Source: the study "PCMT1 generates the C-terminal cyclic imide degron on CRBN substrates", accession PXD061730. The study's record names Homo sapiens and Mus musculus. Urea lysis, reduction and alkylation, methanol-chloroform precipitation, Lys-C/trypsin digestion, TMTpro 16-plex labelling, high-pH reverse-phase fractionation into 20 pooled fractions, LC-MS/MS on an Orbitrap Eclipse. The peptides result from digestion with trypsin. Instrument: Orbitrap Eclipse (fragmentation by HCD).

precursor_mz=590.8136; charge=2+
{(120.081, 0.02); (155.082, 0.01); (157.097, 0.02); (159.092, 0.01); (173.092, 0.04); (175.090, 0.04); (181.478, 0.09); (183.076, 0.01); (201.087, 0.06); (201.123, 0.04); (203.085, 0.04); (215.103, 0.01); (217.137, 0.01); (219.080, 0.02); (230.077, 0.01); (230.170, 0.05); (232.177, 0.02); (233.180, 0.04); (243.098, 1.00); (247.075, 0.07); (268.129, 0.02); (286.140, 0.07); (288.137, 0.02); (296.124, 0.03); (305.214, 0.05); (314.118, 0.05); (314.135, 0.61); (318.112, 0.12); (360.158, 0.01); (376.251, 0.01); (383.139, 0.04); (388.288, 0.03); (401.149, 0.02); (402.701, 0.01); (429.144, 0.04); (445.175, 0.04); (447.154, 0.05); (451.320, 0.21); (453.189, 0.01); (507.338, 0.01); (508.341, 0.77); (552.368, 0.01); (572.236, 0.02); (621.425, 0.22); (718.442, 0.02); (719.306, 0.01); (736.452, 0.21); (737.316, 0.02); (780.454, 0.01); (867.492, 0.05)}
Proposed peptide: [Acetyl]-AEAMDLGK[TMTpro]
Estimated confidence: confident, 99%
Other possibilities: none close
Modifications: acetylation on the N-terminus and a TMTpro tag on K8; Precursor mass error: -0.3 ppm; Intensity explained: 85%; Bonds covered: 6 of 7; Measured neutral mass: 1179.613 Da
Peak assignments: 243.098 = b2, 508.341 = y2, 314.135 = b3, 621.425 = y3, 736.452 = y4, 451.320 = y1, 318.112 = int. AMD, 247.075 = int. MD, 286.140 = a3, 201.087 = int. EA, 305.214 = intact tag, 867.492 = y5, 447.154 = int. EAMD, 175.090 = int. AM-CO, 203.085 = int. AM, 445.175 = b4, 173.092 = int. EA-CO, 296.124 = b3-H2O, 718.442 = y4-H2O, 219.080 = int. MD-CO, 183.076 = int. EA-H2O, 215.103 = a2, 360.158 = int. MDL